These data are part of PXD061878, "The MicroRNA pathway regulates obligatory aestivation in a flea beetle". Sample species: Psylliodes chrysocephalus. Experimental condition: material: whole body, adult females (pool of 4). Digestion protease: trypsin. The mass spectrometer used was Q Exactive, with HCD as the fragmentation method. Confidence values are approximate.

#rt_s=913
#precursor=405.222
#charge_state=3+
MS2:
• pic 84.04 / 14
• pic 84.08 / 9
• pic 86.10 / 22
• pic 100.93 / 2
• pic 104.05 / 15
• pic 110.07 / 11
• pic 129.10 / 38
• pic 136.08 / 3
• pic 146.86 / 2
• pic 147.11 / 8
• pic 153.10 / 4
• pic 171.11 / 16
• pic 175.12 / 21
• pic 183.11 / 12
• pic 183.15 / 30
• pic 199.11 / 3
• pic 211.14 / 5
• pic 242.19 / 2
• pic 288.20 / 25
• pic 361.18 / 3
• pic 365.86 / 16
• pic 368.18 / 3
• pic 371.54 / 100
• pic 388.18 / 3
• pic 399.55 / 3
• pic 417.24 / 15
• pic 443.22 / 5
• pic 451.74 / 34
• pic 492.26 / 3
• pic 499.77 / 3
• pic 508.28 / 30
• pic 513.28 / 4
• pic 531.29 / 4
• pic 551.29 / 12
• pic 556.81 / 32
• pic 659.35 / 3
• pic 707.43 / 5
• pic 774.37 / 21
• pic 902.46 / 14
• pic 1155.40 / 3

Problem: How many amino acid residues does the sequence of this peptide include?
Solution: The peptide is 10 residues long.

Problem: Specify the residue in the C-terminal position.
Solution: That is arginine (R).

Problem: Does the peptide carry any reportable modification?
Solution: None to report.

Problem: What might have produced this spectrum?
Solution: TPIKDQNEIR - 99%

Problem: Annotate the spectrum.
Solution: 371.54 (y9+++), 451.74 (y7++), 556.81 (y9++), 183.15 (int. PI-CO), 508.28 (y8++), 288.20 (y2), 86.10 (L/I immonium), 774.37 (y6), 175.12 (y1), 171.11 (a2), 417.24 (y3), 84.04 (E-H2O immonium), 902.46 (y7), 84.08 (K-NH3 immonium), 211.14 (int. PI), 443.22 (y7-NH3++), 531.29 (y4), 513.28 (y4-H2O), 399.55 (parent-NH3+++), 659.35 (y5), 199.11 (b2), 242.19 (int. IK)